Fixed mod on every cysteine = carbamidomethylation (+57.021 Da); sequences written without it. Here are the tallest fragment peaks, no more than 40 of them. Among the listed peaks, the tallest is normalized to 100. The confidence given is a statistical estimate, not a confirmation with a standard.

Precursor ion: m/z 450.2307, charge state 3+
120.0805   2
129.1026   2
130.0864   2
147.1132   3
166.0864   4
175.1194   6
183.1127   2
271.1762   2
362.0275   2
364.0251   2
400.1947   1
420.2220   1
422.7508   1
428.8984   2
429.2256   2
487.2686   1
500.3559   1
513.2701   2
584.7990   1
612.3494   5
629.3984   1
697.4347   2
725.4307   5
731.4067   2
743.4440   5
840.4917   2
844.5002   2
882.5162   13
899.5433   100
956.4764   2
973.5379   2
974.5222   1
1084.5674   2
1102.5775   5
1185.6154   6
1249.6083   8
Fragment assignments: 147.1132 = y1 +K | 731.4067 = y6 | 844.5002 = y7 +I | 422.7508 = y7^2+ | 973.5379 = y8 +E | 487.2686 = y8^2+ | 1102.5775 = y9 +E | 1249.6083 = y10 +M(+15.99) | 129.1026 = y1-H2O | 130.0864 = y1-NH3 | 1084.5674 = y9-H2O | 1185.6154 = y10-CH4SO | 183.1127 = b2-CH4SO | 428.8984 = precursor-CH4SO^3+
Best hit: VM(+15.99)EEIEREGIK
Match probability: 0.90
Modified residues: oxidation on M2; Elemental formula: C56H97N15O21S; Calculated monoisotopic mass: 1347.6704 Da; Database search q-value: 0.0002; Precursor neutral mass: 1347.670 Da; Residues whose order the peaks leave open: E6-I10

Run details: The study's record names Spodoptera frugiperda and Trichoplusia ni. The sample: strain: High Five; material: cells; extract: tryptic peptides, high pH reversed-phase prefractionated; method: MaxQuant Andromeda peak list, HCD FTMS. Digested with trypsin. The peak lists were processed by MaxQuant, which moves fragments of known charge to their 1+ m/z.